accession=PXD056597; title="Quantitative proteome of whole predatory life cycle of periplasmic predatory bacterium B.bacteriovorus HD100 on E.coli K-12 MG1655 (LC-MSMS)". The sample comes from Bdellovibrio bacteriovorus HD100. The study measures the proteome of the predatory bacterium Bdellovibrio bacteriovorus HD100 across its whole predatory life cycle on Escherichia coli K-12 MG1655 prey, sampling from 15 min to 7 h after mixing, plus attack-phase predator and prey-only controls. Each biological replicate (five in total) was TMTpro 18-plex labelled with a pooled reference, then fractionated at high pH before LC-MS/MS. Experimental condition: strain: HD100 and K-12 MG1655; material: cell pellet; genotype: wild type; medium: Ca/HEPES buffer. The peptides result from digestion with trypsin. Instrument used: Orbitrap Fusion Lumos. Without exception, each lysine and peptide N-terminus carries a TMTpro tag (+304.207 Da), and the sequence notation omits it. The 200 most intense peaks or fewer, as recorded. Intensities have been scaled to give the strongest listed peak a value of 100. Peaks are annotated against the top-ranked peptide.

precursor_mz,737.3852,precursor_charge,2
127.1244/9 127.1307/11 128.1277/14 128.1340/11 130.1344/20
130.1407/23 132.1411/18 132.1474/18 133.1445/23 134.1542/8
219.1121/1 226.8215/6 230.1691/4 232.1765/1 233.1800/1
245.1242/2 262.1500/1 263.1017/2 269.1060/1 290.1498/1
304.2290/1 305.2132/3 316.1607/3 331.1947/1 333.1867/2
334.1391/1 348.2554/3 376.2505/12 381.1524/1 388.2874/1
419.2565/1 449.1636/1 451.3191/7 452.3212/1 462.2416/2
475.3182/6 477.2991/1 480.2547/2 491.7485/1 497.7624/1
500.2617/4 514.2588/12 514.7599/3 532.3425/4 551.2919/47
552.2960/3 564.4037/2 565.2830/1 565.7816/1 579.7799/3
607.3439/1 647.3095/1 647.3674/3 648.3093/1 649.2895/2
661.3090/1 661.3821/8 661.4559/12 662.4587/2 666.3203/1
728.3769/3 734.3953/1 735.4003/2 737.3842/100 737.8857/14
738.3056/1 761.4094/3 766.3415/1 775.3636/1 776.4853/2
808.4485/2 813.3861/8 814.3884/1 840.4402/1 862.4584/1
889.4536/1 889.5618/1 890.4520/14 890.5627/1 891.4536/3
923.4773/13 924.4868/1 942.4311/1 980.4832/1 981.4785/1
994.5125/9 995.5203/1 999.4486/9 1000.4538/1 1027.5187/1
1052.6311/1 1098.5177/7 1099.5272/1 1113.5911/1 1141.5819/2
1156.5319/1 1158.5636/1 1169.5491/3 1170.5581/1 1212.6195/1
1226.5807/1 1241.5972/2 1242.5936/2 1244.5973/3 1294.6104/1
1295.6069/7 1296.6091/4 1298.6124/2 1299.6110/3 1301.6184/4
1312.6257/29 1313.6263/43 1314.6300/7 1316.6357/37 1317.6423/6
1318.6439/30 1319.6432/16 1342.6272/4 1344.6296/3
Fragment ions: 127.1244 reporter ion, 127.1307 reporter ion, 128.1277 reporter ion, 128.1340 reporter ion, 130.1344 reporter ion, 130.1407 reporter ion, 132.1411 reporter ion, 132.1474 reporter ion, 133.1445 reporter ion, 134.1542 reporter ion, 245.1242 y_2-NH3, 262.1500 y_2, 290.1498 internal-AFA, 305.2132 whole tag, 316.1607 y_3-NH3, 333.1867 y_3, 334.1391 internal-GEF, 348.2554 a_1, 376.2505 b_1, 449.1636 internal-GEFD, 462.2416 y_4-H2O, 475.3182 b_2, 480.2547 y_4, 532.3425 b_3, 551.2919 y_5, 552.2960 y_5 isotope, 649.2895 y_6-NH3, 661.3821 b_4, 666.3203 y_6, 728.3769 precursor-H2O(2+), 737.3842 precursor(2+), 737.8857 precursor(2+) isotope, 808.4485 b_5, 813.3861 y_7, 814.3884 y_7 isotope, 923.4773 b_6, 924.4868 b_6 isotope, 942.4311 y_8, 994.5125 b_7, 995.5203 b_7 isotope, 999.4486 y_9, 1000.4538 y_9 isotope, 1098.5177 y_10, 1099.5272 y_10 isotope, 1113.5911 a_8, 1141.5819 b_8, 1212.6195 b_9
Suggested sequence: AVGEFDAFASR
ID confidence: 99%
Mods: only the fixed ones; Calculated monoisotopic mass: 1472.7584 Da; Precursor error: -1.8 ppm; Intensity explained: 57%; Bonds covered: 9 of 10; Taxon: Bdellovibrio bacteriovorus; Order not fixed by the main ion series: S10-R11